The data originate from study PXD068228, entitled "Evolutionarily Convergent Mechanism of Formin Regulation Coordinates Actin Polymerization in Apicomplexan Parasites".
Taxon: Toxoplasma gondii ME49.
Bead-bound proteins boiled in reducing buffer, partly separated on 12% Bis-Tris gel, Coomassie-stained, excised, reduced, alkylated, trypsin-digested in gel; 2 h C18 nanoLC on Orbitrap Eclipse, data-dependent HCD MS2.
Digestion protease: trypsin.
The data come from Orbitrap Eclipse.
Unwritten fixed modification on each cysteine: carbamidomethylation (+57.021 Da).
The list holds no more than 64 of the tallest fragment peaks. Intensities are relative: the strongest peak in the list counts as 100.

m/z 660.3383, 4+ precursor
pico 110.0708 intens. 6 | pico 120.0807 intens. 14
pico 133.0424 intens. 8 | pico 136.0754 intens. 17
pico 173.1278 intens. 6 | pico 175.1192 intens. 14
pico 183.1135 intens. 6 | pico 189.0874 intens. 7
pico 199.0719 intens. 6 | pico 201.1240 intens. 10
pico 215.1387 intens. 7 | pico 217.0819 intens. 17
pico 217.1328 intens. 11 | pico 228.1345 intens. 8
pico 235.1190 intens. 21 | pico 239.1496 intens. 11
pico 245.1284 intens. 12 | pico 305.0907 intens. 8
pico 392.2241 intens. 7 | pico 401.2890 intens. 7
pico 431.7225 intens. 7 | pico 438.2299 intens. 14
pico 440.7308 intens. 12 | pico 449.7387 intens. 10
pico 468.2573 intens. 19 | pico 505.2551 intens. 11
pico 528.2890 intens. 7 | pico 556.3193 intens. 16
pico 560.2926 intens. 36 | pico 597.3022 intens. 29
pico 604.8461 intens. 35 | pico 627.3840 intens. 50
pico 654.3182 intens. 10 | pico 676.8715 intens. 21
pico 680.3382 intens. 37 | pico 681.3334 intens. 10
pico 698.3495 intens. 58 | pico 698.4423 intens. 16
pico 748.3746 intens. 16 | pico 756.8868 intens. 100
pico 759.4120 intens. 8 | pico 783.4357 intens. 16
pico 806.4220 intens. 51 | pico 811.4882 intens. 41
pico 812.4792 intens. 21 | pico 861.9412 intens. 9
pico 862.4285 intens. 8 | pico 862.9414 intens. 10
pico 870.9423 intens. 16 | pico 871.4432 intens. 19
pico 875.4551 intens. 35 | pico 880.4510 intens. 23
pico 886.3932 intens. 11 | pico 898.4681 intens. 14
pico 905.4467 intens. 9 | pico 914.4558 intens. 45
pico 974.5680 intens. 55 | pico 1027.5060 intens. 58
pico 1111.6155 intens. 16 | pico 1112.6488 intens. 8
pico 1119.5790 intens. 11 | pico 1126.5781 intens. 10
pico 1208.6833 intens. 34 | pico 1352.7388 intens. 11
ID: VRPDETLSEVCGSPHYLAPELLR (almost certain, 99%)
Error: +0.8 ppm | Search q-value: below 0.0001 | From protein: non-specific serine/threonine protein kinase (TGME49_253940, S8F7E1) | Protein's organism: Toxoplasma gondii
Peak annotations:
110.07: H immonium
120.08: b2-NH3^2
133.04: C(cam) immonium
136.08: Y immonium
173.13: internal LS-CO
175.12: y1
183.11: internal LS-H2O
189.09: internal SE-CO
199.07: internal SE-H2O
201.12: internal LS
215.14: internal TL
217.08: internal SE
235.12: internal PH
239.15: b2-NH3
305.09: internal CGS
401.29: y3
440.73: b8-H2O^2
449.74: b8^2
468.26: b4
505.26: b9-H2O^2
556.32: y9^2
597.30: b5
604.85: y10^2
627.38: y5
676.87: y12^2
680.34: b6-H2O
698.35: b6
748.37: y13-NH3^2
756.89: y13^2
806.42: y14^2
861.94: y15-H2O^2
862.43: y15-NH3^2
870.94: y15^2
871.44: y15^2+i
880.45: b8-H2O
898.47: b8
905.45: y16-H2O^2
914.46: y16^2
974.57: y8
1027.51: b9
1126.58: b10
1208.68: y10
1352.74: y12